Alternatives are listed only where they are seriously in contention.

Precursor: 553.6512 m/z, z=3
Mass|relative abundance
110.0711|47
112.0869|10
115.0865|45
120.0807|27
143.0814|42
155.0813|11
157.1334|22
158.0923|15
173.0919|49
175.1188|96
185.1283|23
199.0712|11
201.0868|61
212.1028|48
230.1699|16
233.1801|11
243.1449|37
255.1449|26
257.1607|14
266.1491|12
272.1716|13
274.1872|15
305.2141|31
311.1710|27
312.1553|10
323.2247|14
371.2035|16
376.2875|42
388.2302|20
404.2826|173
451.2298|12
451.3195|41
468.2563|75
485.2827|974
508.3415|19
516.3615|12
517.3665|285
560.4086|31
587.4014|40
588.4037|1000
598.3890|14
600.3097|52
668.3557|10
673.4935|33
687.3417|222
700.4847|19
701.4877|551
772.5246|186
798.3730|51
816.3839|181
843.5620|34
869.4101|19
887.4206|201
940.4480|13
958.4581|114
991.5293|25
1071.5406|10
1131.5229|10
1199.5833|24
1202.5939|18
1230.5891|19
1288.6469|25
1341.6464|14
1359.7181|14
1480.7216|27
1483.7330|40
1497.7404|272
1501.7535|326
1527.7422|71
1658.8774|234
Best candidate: [TMTpro]-VLALAAESDPNVR
Match probability: 0.99
PTMs: a TMTpro tag on the N-terminus; Elemental formula: C66[13C]7H124N18[15N]2O23; Precursor error: -0.4 ppm; Bond coverage: 12 of 12; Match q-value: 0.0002; Neutral mass: 1657.932 Da
Peak labels: 112.09 -> imm. R-NH3 | 115.09 -> internal-AA-CO | 143.08 -> internal-AA | 157.13 -> internal-LA-CO | 158.09 -> y1-NH3 | 173.09 -> internal-AE-CO | 175.12 -> y1 | 185.13 -> internal-LA | 201.09 -> internal-AE | 212.10 -> internal-PN | 243.14 -> y4(2+) | 257.16 -> y2-NH3 | 274.19 -> y2 | 305.21 -> intact tag | 311.17 -> internal-PNV | 371.20 -> y3-NH3 | 376.29 -> a1 | 388.23 -> y3 | 404.28 -> b1 | 468.26 -> y4-NH3 | 485.28 -> y4 | 517.37 -> b2 | 560.41 -> a3 | 588.40 -> b3 | 600.31 -> y5 | 673.49 -> a4 | 687.34 -> y6 | 701.49 -> b4 | 772.52 -> b5 | 798.37 -> y7-H2O | 816.38 -> y7 | 843.56 -> b6 | 869.41 -> y8-H2O | 887.42 -> y8 | 940.45 -> y9-H2O | 958.46 -> y9 | 1071.54 -> y10

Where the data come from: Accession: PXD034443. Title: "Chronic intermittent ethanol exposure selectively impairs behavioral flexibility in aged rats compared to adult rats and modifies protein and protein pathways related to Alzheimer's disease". The sample was taken from Rattus norvegicus. Conditions of this sample: material: hippocampus; time: aged (70 weeks old at start); tmt mix: ethanol gavage and water gavage rats; fraction: 17. Digestion: trypsin. The peptides were measured on Q Exactive HF.